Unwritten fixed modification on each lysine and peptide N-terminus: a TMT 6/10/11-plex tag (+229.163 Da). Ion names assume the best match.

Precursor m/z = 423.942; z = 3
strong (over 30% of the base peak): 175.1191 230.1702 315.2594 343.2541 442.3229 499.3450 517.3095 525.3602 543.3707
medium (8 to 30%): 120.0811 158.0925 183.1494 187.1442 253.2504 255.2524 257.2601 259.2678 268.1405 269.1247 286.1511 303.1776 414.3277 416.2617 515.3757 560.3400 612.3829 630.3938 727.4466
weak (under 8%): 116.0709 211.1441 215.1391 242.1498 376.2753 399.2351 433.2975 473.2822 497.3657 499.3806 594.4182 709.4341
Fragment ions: 175.1191 is y1 +R, 303.1776 is y2 +Q, 416.2617 is y3 +L, 517.3095 is y4 +T, 630.3938 is y5 +L, 727.4466 is y6 +P, 343.2541 is b1 +L, 442.3229 is b2 +V, 543.3707 is b3 +T, 158.0925 is y1-NH3, 286.1511 is y2-NH3, 399.2351 is y3-NH3, 612.3829 is y5-H2O, 709.4341 is y6-H2O, 525.3602 is b3-H2O, 315.2594 is a1, 414.3277 is a2, 515.3757 is a3, 183.1494 is int PL-CO, 187.1442 is int LT-CO, 211.1441 is int PL, 215.1391 is int LT, 242.1498 is int LQ, 230.1702 is tag ion
Candidate sequences: {"LVTPLTLQR": "99%"}
Elemental formula: C55[13C]4H105N14[15N]O15
Share of listed intensity explained: 79%
Backbone bonds with an ion: 8 of 8

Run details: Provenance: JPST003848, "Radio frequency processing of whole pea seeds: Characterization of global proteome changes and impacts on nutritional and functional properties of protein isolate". Sample source (organism): Lathyrus oleraceus subsp. oleraceus. Sample conditions: material: seed protein isolate. The protease here was trypsin. The data come from Q Exactive.